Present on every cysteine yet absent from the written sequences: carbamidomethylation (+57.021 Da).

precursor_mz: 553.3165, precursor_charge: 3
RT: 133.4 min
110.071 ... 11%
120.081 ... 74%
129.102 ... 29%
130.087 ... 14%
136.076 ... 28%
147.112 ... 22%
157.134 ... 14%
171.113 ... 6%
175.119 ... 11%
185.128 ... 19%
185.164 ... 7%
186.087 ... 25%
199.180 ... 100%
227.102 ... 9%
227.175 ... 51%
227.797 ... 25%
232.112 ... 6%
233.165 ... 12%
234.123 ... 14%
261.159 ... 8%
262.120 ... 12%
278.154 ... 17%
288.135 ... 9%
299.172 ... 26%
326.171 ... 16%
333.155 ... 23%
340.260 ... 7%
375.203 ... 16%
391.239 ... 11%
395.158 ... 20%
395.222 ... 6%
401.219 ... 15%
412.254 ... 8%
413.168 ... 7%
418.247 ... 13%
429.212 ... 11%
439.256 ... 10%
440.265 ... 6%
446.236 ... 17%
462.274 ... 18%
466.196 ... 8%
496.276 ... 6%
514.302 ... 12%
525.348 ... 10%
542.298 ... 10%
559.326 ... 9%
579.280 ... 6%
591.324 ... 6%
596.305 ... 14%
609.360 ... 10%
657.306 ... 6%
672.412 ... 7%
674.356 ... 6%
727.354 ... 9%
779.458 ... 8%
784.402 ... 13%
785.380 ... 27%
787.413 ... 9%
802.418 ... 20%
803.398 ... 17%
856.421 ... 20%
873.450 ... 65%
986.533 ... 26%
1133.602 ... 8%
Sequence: ILLANFLAQT[Dehydrated]EALMK (confidence 85%) or ILLANFLAQTE[Dehydrated]ALMK (confidence 5%)
Chemical formula: C77H128N18O20S | Calculated mass: 1656.9273 Da | Precursor mass error: +0.2 ppm | Share of listed intensity explained: 67% | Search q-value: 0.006 | Stretches of unproven order: A4-N5
What each peak is for the leading candidate: 120.08: immonium F | 129.10: y1-H2O | 130.09: y1-NH3 | 147.11: y1 | 157.13: int(LA-CO) | 185.13: int(LA) | 186.09: int(AN) | 199.18: a2 | 227.18: b2 | 233.17: int(FL-CO) | 234.12: int(NF-CO) | 261.16: int(FL) | 262.12: int(NF) | 278.15: y2 | 299.17: int(LAN) | 333.16: int(ANF) | 340.26: b3 | 375.20: int(NFL) | 391.24: y3 | 412.25: int(LLAN) | 462.27: y4 | 525.35: b5 | 591.32: y5 | 672.41: b6 | 674.36: y6 | 784.40: y7-H2O | 785.38: y7-NH3 | 802.42: y7 | 856.42: y8-NH3 | 873.45: y8 | 986.53: y9 | 1133.60: y10

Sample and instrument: Biological source: Mus musculus. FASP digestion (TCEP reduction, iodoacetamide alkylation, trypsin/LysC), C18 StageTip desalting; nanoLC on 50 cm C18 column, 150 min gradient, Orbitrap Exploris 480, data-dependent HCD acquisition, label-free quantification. Cleaved with trypsin. Precursors were fragmented using HCD; instrument: Orbitrap Exploris 480.